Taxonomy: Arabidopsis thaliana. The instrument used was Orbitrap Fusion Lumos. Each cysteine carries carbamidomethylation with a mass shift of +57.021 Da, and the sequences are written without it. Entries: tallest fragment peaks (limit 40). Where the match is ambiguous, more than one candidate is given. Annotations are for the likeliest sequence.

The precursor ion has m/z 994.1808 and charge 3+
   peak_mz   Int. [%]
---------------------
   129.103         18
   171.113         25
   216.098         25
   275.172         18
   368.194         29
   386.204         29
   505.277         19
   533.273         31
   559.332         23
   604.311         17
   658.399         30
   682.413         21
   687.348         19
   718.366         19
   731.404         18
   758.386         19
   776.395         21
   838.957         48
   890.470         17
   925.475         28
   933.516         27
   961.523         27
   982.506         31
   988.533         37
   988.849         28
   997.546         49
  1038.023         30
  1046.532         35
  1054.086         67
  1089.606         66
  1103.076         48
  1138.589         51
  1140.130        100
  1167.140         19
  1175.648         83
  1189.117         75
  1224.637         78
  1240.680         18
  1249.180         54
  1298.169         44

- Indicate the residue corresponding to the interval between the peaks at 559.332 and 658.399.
  A gap of 99.067 fits valine (V), residue mass 99.068.

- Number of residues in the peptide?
  It has 28 residues.

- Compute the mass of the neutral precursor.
  Computed: 2979.521 Da. Method: (m/z − 1.00728) × 3.

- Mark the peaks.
  559.33: y5, 658.40: y6, 731.40: y13^2, 925.48: y17^2, 982.51: y18^2, 1046.53: y19^2, 1103.08: y20^2, 1138.59: y21^2, 1189.12: y22^2, 1224.64: y23^2, 1298.17: y24^2, 171.11: b2, 386.20: b4, 533.27: b5, 604.31: b6, 776.40: b8, 129.10: y1-18, 682.41: y13-98^2, 933.52: y18-98^2, 997.55: y19-98^2, 1038.02: y19-17^2, 1054.09: y20-98^2, 1089.61: y21-98^2, 1140.13: y22-98^2, 1175.65: y23-98^2, 1249.18: y24-98^2, 368.19: b4-18, 687.35: b7-18, 758.39: b8-18, 1240.68: b24-98^2, 505.28: a5, 961.52: precursor-98^3, 216.10: int. SQ

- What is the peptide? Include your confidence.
  LGSQFATAIQNASETPKVQVAT[+79.9663]VRGQAK (prob. 95%)

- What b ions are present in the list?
  b2, b4, b5, b6 and b8.

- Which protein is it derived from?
  Protein PLASTID TRANSCRIPTIONALLY ACTIVE 16, chloroplastic (PTAC16, Q9STF2), residues 430 to 457.

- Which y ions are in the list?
  y5, y6, y13, y17, y18, y19, y20, y21, y22, y23 and y24.